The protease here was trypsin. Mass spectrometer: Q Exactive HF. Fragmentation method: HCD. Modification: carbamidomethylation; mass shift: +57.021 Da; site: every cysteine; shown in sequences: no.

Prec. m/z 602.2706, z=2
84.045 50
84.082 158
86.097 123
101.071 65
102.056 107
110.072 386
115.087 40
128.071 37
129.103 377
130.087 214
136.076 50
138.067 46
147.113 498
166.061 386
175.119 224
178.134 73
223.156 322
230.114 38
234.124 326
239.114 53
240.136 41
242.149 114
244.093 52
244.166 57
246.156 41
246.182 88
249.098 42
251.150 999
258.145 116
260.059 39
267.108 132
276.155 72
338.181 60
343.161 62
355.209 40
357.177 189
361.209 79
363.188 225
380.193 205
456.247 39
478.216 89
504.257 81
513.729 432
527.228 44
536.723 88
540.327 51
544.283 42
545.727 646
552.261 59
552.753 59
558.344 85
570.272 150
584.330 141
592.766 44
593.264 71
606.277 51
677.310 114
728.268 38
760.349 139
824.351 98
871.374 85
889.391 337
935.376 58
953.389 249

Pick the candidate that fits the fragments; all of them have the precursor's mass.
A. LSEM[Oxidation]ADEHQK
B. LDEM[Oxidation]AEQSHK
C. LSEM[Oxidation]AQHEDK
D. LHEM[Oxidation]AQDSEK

D

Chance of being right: 99%
Fragment ions:
ion	m/z
imm(E-H2O)	84.045
imm(K-NH3)	84.082
imm(L/I)	86.097
imm(Q)	101.071
imm(E)	102.056
imm(H)	110.072
y1-H2O	129.103
y1-NH3	130.087
y1	147.113
a2	223.156
int(HE-CO)	239.114
int(QD)	244.093
int(HE-H2O)	249.098
b2	251.150
y2-H2O	258.145
int(HE)	267.108
y2	276.155
y3	363.188
b3	380.193
y4	478.216
y9-CH4SO 2+	513.729
b4	527.228
y9-H2O 2+	536.723
y9 2+	545.727
parent-CH4SO 2+	570.272
parent-H2O 2+	593.264
y5	606.277
y6	677.310
y7-CH4SO	760.349
y7	824.351
y8-CH4SO	889.391
y8-H2O	935.376
y8	953.389